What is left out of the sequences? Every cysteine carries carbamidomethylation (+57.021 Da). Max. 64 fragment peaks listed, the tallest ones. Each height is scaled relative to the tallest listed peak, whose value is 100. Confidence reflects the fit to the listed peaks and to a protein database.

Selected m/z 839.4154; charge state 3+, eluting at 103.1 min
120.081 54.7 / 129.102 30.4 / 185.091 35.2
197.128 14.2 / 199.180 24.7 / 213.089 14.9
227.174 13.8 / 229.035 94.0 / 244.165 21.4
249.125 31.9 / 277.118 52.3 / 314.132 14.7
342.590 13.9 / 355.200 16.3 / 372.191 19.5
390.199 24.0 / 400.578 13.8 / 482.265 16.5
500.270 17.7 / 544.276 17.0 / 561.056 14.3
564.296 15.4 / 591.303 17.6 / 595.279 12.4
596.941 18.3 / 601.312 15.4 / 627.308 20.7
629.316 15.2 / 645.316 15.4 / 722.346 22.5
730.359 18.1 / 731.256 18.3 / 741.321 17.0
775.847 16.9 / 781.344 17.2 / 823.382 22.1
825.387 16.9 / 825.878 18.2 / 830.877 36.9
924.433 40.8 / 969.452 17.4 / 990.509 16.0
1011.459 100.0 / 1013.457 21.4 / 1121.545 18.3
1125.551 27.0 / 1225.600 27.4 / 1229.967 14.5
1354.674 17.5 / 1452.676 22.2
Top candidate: EFIATTPSITTETISTTMEN(+0.98)SLK
Certainty: fairly high
Molecular formula: C108H178N24O42S
Intensity explained: 43%
Cleavages seen: 8 of 22
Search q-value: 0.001
Order not fixed by the main ion series: E1-F2, A4-E12, T13-I14, E19-K23
Matched peaks:
120.081 54.7 "immonium F" / 129.102 30.4 "y1-H2O" / 185.091 35.2 "none"
197.128 14.2 "none" / 199.180 24.7 "none" / 213.089 14.9 "none"
227.174 13.8 "none" / 229.035 94.0 "none" / 244.165 21.4 "none"
249.125 31.9 "a2" / 277.118 52.3 "b2" / 314.132 14.7 "none"
342.590 13.9 "none" / 355.200 16.3 "none" / 372.191 19.5 "b3-H2O"
390.199 24.0 "b3" / 400.578 13.8 "none" / 482.265 16.5 "none"
500.270 17.7 "PSITT internal" / 544.276 17.0 "b5-H2O" / 561.056 14.3 "none"
564.296 15.4 "none" / 591.303 17.6 "y5" / 595.279 12.4 "none"
596.941 18.3 "none" / 601.312 15.4 "none" / 627.308 20.7 "none"
629.316 15.2 "PSITTE internal" / 645.316 15.4 "b6-H2O" / 722.346 22.5 "y6"
730.359 18.1 "none" / 731.256 18.3 "none" / 741.321 17.0 "none"
775.847 16.9 "none" / 781.344 17.2 "none" / 823.382 22.1 "y7"
825.387 16.9 "none" / 825.878 18.2 "none" / 830.877 36.9 "none"
924.433 40.8 "y8" / 969.452 17.4 "y18-NH3²⁺" / 990.509 16.0 "none"
1011.459 100.0 "y9" / 1013.457 21.4 "none" / 1121.545 18.3 "none"
1125.551 27.0 "none" / 1225.600 27.4 "y11" / 1229.967 14.5 "none"
1354.674 17.5 "none" / 1452.676 22.2 "none"

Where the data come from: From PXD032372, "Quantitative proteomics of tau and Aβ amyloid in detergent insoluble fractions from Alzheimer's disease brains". The sample originates from Homo sapiens. The sample: material: frontal cortex; clinical group: Alzheimer's disease. Digestion enzyme: trypsin. Fragmentation: HCD; instrument: Orbitrap Eclipse.